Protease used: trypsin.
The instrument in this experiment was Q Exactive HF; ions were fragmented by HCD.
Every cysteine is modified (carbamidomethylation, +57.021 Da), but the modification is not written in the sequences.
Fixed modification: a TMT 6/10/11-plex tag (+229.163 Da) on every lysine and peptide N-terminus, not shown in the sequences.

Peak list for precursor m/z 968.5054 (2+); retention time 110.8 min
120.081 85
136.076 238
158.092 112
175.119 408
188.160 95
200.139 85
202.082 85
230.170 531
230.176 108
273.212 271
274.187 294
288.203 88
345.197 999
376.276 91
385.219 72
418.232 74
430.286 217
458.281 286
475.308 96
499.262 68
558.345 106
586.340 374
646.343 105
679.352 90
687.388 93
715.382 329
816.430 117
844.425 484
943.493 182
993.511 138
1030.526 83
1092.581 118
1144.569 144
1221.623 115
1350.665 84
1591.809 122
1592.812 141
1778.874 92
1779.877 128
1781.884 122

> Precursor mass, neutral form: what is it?
That works out to 1934.996 Da: (m/z − 1.00728) × 2.

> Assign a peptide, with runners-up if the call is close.
DLQEEVSNLYNNIR
Conf.: 99%

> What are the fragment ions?
175.119 [y1+], 288.203 [y2+], 679.352 [y5+], 993.511 [y8+], 1092.581 [y9+], 1221.623 [y10+], 1350.665 [y11+], 1591.809 [y13+], 345.197 [b1+], 458.281 [b2+], 586.340 [b3+], 715.382 [b4+], 844.425 [b5+], 943.493 [b6+], 1030.526 [b7+], 1144.569 [b8+], 158.092 [y1-NH3+], 385.219 [y3-NH3+], 499.262 [y4-NH3+], 430.286 [a2+], 558.345 [a3+], 687.388 [a4+], 816.430 [a5+], 202.082 [int SN], 136.076 [immonium Y], 230.170 [intact tag], 1592.812 [y13+ isotope]

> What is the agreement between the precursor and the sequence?
That is an error of +3.2 ppm, since the calculated m/z is 968.5023.